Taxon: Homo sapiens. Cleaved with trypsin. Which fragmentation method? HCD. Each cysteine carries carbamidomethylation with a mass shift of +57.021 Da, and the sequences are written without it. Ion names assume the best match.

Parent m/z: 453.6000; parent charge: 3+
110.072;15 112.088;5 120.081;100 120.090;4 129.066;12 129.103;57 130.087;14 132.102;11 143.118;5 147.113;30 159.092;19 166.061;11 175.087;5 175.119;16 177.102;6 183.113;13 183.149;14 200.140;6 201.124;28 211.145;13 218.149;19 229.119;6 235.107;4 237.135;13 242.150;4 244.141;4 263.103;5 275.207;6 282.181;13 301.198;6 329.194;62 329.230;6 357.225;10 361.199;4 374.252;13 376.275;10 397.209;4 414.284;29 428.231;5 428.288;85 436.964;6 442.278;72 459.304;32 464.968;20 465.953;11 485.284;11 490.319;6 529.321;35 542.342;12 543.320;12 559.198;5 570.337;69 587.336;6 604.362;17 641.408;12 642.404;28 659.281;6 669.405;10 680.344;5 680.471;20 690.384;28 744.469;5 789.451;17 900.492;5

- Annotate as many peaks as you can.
  y1 +K at 147.113; y2 +A at 218.149; y4 +PL at 428.288; y5 +D at 543.320; y6 +F at 690.384; y7 +V at 789.451; b3 +RTA at 329.194; b4 +L at 442.278; b5 +Q at 570.337; b6 +V at 669.405; y1-H2O at 129.103; y1-NH3 at 130.087; y2-H2O at 200.140; y2-NH3 at 201.124; y8-NH3 at 900.492; a3 at 301.198; a4 at 414.284; a5 at 542.342; a6 at 641.408; int(PL-CO) at 183.149; int(PL) at 211.145; int(FD-CO) at 235.107; int(LQ) at 242.150; int(FD) at 263.103; int(PLA) at 282.181; int(DPLA) at 397.209; imm. R-NH3 at 112.088; imm. F at 120.081

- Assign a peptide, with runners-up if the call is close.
  * RTALQVFDPLAK	99%